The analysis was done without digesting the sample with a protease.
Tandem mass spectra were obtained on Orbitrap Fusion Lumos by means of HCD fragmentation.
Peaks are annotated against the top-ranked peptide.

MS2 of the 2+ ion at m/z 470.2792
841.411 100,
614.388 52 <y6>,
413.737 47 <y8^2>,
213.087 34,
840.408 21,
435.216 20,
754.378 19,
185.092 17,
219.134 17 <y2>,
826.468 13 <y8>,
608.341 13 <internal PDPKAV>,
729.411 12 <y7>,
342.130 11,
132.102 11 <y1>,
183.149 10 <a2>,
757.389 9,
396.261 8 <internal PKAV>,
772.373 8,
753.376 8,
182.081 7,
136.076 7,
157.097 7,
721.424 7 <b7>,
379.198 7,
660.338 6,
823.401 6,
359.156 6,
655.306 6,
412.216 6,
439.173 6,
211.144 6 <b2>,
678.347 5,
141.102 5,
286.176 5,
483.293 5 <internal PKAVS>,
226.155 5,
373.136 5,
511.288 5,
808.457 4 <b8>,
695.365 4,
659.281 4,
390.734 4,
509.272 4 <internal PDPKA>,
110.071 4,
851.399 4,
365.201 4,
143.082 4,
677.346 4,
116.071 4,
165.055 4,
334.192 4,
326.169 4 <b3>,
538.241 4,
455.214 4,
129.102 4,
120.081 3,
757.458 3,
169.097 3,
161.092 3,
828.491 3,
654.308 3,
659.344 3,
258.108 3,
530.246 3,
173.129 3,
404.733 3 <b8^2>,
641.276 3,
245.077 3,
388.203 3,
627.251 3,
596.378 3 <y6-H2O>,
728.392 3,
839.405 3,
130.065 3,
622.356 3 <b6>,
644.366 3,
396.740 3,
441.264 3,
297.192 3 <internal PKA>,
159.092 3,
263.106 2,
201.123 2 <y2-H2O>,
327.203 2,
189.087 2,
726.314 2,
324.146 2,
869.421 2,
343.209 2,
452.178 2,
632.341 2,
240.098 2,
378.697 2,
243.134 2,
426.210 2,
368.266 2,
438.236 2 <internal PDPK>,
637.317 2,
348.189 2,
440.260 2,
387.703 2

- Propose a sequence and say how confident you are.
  {"LPDPKAVSL": 0.99}